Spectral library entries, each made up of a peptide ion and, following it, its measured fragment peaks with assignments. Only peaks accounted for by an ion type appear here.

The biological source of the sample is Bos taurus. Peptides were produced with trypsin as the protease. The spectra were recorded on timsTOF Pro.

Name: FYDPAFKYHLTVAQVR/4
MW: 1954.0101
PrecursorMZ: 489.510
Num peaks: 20
299.168 23 internal-VAQ
426.165 28 b3
439.235 20 internal-FKY
444.262 17 internal-PAFK
462.270 24 y8++
473.278 75 y4
510.623 15 y13+++
534.805 26 y9-H2O++
572.355 19 y5
576.276 17 b9-H2O++
607.842 12 y10++
672.376 11 y11-H2O++
672.872 11 y11-NH3++
673.397 100 y6
716.903 57 y12++
765.434 29 y13++
768.482 12 y7-H2O
786.484 23 y7
832.419 18 b14-H2O++
923.539 22 y8
Estimated confidence: very strong, 99%

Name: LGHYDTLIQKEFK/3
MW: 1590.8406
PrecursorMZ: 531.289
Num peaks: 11
474.586 58 y11+++
493.594 100 y12+++
525.615 44 parent-NH3+++
551.322 22 y4
642.844 39 y10++
662.362 49 y5-NH3
679.376 87 y5
687.314 30 b6
711.376 37 y11++
792.456 20 y6
800.392 61 b7
Estimated confidence: very strong, 99%

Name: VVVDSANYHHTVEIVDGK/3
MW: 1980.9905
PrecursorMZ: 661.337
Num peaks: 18
413.237 5 b4
595.296 14 y16+++
628.315 4 y17+++
655.334 4 parent-H2O+++
655.652 2 parent-NH3+++
668.327 2 b7-NH3
706.347 3 y12++
726.339 3 b13++
741.873 2 y13++
785.386 10 y14++
842.900 28 y15++
860.468 2 y8
883.434 3 y16-H2O++
883.927 5 y16-NH3++
892.437 100 y16++
941.970 2 y17++
942.480 3 y17++ isotope
997.540 2 y9
Estimated confidence: very strong, 99%